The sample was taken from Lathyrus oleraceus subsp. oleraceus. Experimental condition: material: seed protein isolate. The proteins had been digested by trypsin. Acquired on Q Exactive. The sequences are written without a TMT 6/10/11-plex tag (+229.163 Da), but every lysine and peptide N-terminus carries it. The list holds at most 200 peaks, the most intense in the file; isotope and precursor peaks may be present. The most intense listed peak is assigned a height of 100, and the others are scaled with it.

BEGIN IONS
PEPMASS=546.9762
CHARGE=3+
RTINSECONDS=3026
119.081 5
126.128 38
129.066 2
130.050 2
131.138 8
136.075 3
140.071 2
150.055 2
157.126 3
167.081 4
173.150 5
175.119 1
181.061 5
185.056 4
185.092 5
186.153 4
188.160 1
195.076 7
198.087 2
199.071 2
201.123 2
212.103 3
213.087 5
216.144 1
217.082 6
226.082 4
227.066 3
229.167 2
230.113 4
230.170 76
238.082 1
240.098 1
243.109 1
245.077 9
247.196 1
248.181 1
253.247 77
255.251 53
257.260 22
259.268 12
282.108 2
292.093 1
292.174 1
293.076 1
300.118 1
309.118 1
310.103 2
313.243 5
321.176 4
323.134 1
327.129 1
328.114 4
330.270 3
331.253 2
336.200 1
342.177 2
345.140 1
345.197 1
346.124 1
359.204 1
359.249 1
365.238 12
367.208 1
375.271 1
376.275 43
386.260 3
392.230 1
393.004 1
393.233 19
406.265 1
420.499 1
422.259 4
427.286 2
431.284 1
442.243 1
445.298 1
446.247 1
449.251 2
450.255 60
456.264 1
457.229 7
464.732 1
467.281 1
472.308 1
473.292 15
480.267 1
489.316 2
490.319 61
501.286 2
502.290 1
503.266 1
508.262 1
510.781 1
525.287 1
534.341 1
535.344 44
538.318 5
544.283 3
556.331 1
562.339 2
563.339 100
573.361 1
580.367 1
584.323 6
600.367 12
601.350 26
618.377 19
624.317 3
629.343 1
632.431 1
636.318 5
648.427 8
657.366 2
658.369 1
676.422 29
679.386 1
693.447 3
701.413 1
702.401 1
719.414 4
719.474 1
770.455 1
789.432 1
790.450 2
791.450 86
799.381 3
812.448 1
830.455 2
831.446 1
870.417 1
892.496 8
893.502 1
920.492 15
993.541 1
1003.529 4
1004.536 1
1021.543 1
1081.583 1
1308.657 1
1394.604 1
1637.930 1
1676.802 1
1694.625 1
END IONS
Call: YGLLDETQNK
Estimated confidence: 0.99
Modifications: only the fixed ones
Chemical formula: C67[13C]8H121N15[15N]2O23
Calculated monoisotopic mass: 1637.9030 Da
Error: +2.3 ppm
Matched intensity: 67%
Labelled peaks: [(126.128, "tag reporter"), (131.138, "tag reporter"), (136.075, "immonium Y"), (212.103, "internal-TQ-H2O"), (217.082, "internal-DE-CO"), (227.066, "internal-DE-H2O"), (230.113, "internal-TQ"), (230.170, "tag ion"), (243.109, "internal-QN"), (245.077, "internal-DE"), (328.114, "internal-DET-H2O"), (346.124, "internal-DET"), (359.249, "y(1)-NH3"), (365.238, "a(1)"), (376.275, "y(1)"), (393.233, "b(1)"), (422.259, "a(2)"), (450.255, "b(2)"), (472.308, "y(2)-H2O"), (473.292, "y(2)-NH3"), (490.319, "y(2)"), (535.344, "a(3)"), (563.339, "b(3)"), (600.367, "y(3)-H2O"), (601.350, "y(3)-NH3"), (618.377, "y(3)"), (648.427, "a(4)"), (676.422, "b(4)"), (701.413, "y(4)-H2O"), (702.401, "y(4)-NH3"), (791.450, "b(5)"), (830.455, "y(5)-H2O"), (831.446, "y(5)-NH3"), (892.496, "a(6)"), (893.502, "a(6)+i"), (920.492, "b(6)"), (993.541, "a(7)"), (1003.529, "b(7)-H2O"), (1004.536, "b(7)-H2O+i"), (1021.543, "b(7)")]